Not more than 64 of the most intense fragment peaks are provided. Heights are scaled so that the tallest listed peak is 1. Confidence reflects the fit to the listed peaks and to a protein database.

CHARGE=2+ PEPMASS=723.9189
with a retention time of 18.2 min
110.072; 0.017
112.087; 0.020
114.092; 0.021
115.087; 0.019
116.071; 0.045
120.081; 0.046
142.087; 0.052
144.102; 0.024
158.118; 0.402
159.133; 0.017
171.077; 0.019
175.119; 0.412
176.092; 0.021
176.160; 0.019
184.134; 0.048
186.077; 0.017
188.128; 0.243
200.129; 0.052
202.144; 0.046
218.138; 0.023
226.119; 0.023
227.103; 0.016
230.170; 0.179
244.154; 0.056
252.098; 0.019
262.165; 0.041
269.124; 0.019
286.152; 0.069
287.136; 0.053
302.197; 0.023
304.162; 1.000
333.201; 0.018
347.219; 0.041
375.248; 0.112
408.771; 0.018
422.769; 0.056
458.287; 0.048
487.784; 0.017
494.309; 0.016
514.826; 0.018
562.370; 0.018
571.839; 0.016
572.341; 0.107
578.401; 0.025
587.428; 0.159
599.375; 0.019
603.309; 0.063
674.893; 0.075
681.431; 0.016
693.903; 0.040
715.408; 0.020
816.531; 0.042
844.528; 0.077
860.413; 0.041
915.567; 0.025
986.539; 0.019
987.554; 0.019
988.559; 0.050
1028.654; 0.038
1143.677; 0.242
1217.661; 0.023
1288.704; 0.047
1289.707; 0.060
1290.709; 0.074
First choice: [+229.1629]-K[+229.1629]AGEALN[+0.9840]ER
Confidence: secure
Elemental formula: C56[13C]8H109N15[15N]2O20 | Mass error: -0.8 ppm | Matched intensity: 57% | Backbone bonds with an ion: 6 of 8 | Observed mass: 1445.823 Da
Labelled peaks:
110.072; 0.017 [?]
112.087; 0.020 [imm(R-NH3)]
114.092; 0.021 [?]
115.087; 0.019 [?]
116.071; 0.045 [?]
120.081; 0.046 [?]
142.087; 0.052 [?]
144.102; 0.024 [?]
158.118; 0.402 [?]
159.133; 0.017 [?]
171.077; 0.019 [?]
175.119; 0.412 [y1]
176.092; 0.021 [?]
176.160; 0.019 [?]
184.134; 0.048 [?]
186.077; 0.017 [?]
188.128; 0.243 [?]
200.129; 0.052 [?]
202.144; 0.046 [?]
218.138; 0.023 [?]
226.119; 0.023 [?]
227.103; 0.016 [?]
230.170; 0.179 [whole tag]
244.154; 0.056 [?]
252.098; 0.019 [?]
262.165; 0.041 [?]
269.124; 0.019 [?]
286.152; 0.069 [y2-H2O]
287.136; 0.053 [y2-NH3]
302.197; 0.023 [?]
304.162; 1.000 [y2]
333.201; 0.018 [?]
347.219; 0.041 [?]
375.248; 0.112 [?]
408.771; 0.018 [?]
422.769; 0.056 [b4++]
458.287; 0.048 [b5++]
487.784; 0.017 [?]
494.309; 0.016 [?]
514.826; 0.018 [b6++]
562.370; 0.018 [?]
571.839; 0.016 [?]
572.341; 0.107 [b7++]
578.401; 0.025 [?]
587.428; 0.159 [b1]
599.375; 0.019 [?]
603.309; 0.063 [y5]
674.893; 0.075 [?]
681.431; 0.016 [?]
693.903; 0.040 [?]
715.408; 0.020 [precursor-NH3++]
816.531; 0.042 [a4]
844.528; 0.077 [b4]
860.413; 0.041 [y8]
915.567; 0.025 [b5]
986.539; 0.019 [?]
987.554; 0.019 [?]
988.559; 0.050 [?]
1028.654; 0.038 [b6]
1143.677; 0.242 [b7]
1217.661; 0.023 [?]
1288.704; 0.047 [?]
1289.707; 0.060 [?]
1290.709; 0.074 [?]

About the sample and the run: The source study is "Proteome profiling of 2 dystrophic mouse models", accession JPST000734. Sample species: Mus musculus. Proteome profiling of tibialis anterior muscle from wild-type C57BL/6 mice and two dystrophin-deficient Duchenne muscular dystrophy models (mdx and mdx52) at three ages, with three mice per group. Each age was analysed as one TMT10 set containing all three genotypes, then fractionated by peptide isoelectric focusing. The sample: strain: C57BL/6 background; material: tibialis anterior muscle; health: mixed: healthy and Duchenne muscular dystrophy models; time: 16 weeks of age; multiplexed genotypes: wild type, mdx, mdx52 (3 mice each); fraction: IEF fraction 66. The sample was digested using trypsin. Precursors were fragmented using HCD; instrument: Q Exactive.